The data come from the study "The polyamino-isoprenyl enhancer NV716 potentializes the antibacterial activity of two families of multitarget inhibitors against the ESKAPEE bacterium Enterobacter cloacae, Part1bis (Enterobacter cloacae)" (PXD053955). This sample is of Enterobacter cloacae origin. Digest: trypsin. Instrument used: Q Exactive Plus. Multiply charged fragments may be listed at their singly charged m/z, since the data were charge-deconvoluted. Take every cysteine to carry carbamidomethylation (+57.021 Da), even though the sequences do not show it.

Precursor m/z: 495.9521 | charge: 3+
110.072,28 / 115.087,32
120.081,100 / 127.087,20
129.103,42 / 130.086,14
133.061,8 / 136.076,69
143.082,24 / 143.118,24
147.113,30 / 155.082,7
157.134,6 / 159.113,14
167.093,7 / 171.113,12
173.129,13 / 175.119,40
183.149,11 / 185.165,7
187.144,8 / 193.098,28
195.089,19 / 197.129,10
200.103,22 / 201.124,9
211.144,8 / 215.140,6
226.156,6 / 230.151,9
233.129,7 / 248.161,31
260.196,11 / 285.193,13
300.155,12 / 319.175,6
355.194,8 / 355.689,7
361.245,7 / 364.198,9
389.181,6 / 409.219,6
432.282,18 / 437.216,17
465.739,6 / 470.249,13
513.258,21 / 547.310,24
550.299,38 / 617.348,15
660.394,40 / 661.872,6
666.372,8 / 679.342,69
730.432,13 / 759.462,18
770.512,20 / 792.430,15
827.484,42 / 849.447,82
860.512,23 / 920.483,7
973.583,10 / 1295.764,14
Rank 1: FK[Carbamyl]GHITVLDAITK
Estimated probability: 85%
Modifications: carbamylation on K2
Error: -0.4 ppm
Matched intensity: 35%
Bond coverage: 10 of 12
Source protein: Glycosyltransferase family 4 protein (HWQ14_12980, A0A7H8UF14)
Residues: 194-206
Species: Enterobacter cloacae
Labelled peaks:
110.072,imm(H)
120.081,imm(F)
129.103,y1-H2O
130.086,y1-NH3
147.113,y1
230.151,y2-H2O
248.161,y2
300.155,int(LDA)
319.175,b2
355.194,b6-H2O++
355.689,b6-NH3++
361.245,y3
364.198,b6++
409.219,int(GHIT)
432.282,y4
513.258,b4
547.310,y5
660.394,y6
759.462,y7
860.512,y8